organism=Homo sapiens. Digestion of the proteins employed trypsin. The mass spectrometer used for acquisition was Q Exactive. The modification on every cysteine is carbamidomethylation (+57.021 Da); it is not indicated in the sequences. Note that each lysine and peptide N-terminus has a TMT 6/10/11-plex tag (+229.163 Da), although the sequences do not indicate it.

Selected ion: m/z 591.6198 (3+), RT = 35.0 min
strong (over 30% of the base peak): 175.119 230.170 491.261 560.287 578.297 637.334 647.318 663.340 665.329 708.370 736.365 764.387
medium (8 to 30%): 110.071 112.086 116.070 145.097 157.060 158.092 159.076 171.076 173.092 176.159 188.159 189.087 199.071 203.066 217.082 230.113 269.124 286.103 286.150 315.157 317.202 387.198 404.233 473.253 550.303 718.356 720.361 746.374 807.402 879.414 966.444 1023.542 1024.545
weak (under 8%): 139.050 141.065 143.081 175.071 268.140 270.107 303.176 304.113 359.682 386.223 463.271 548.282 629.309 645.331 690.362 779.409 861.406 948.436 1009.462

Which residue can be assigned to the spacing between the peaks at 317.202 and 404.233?
The spacing of 87.031 matches serine (S), whose residue mass is 87.032.

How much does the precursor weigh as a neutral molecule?
1771.838 Da. Working: subtract the proton mass 1.00728 from the m/z, then multiply by 3.

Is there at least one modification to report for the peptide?
Nope.

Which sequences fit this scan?
1) SSSSSAASDTATSTQR - 99%

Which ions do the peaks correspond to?
647.318 = b5-H2O, 665.329 = b5, 736.365 = b6, 175.119 = y1, 491.261 = b3, 578.297 = b4, 230.170 = cleaved tag, 663.340 = y6, 764.387 = y7, 637.334 = a5, 708.370 = a6, 560.287 = b4-H2O, 807.402 = b7, 404.233 = b2, 966.444 = y9, 718.356 = b6-H2O, 286.150 = y2-NH3, 317.202 = b1, 286.103 = internal-SDT-H2O, 550.303 = a4, 879.414 = y8, 158.092 = y1-NH3, 217.082 = internal-DT, 199.071 = internal-DT-H2O, 171.076 = internal-TS-H2O, 230.113 = internal-TQ, 173.092 = internal-TA, 145.097 = internal-TA-CO, 157.060 = internal-SS-H2O, 473.253 = b3-H2O, 189.087 = internal-TS, 746.374 = y7-H2O, 387.198 = y3-NH3, 112.086 = Imm-R-NH3, 203.066 = internal-SD, 159.076 = internal-SA, 645.331 = y6-H2O, 386.223 = b2-H2O, 143.081 = internal-AA, 463.271 = a3, 303.176 = y2, 304.113 = internal-SDT, 1009.462 = b9, 175.071 = internal-SS, 861.406 = y8-H2O, 948.436 = y9-H2O, 141.065 = internal-SA-H2O, 779.409 = a7

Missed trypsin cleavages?
The peptide contains none.

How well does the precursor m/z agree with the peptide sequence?
Calculated m/z 591.6202 implies an error of -0.6 ppm.

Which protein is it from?
RNA-binding protein 15 (RBM15, Q96T37), residues 871 to 886.

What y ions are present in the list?
y1, y2, y6, y7, y8 and y9.